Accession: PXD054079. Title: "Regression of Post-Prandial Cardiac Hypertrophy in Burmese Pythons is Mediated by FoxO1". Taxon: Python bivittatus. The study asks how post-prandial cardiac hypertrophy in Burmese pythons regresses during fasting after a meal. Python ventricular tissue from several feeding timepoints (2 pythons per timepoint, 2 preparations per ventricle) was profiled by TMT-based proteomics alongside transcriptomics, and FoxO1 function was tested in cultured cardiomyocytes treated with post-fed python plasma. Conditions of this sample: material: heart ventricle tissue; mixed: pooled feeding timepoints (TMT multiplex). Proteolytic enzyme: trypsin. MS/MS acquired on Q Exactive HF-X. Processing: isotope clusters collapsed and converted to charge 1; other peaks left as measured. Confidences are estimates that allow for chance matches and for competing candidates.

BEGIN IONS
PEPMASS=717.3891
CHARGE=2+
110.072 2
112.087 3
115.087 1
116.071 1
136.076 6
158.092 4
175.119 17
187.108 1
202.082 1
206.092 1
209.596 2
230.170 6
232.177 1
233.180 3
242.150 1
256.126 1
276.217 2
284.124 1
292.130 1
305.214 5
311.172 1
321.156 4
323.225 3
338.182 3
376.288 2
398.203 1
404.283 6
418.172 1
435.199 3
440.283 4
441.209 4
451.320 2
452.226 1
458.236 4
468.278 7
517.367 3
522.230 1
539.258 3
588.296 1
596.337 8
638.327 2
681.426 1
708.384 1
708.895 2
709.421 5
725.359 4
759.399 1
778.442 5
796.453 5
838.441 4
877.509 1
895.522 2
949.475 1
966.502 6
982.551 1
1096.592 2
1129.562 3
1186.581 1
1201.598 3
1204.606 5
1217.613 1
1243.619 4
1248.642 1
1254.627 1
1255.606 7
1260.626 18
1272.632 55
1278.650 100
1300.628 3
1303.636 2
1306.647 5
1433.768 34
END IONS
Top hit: (+304.21)-YQLSVSNYR
Probability correct: 99%
PTMs: a TMTpro tag on the N-terminus; Formula: C58[13C]7H101N15[15N]2O19; Calculated mass: 1432.7635 Da; Mass error: +0.1 ppm; Matched intensity: 35%; Source protein: Fibrinogen beta chain (FGB, A0A9F2RBZ6); Location: 375-383; Neutral mass: 1432.764 Da; Order taken from the database: none
Assigned peaks: 175.119 y1; 338.182 y2; 452.226 y3; 539.258 y4; 638.327 y5; 725.359 y6; 838.441 y7; 966.502 y8; 468.278 b1; 596.337 b2; 709.421 b3; 796.453 b4; 895.522 b5; 982.551 b6; 1096.592 b7; 158.092 y1-NH3; 321.156 y2-NH3; 435.199 y3-NH3; 522.230 y4-NH3; 949.475 y8-NH3; 778.442 b4-H2O; 877.509 b5-H2O; 440.283 a1; 681.426 a3; 708.384 prec-H2O²⁺; 1433.768 prec; 112.087 imm R-NH3; 136.076 imm Y; 305.214 tag ion; 708.895 prec-H2O²⁺ M+1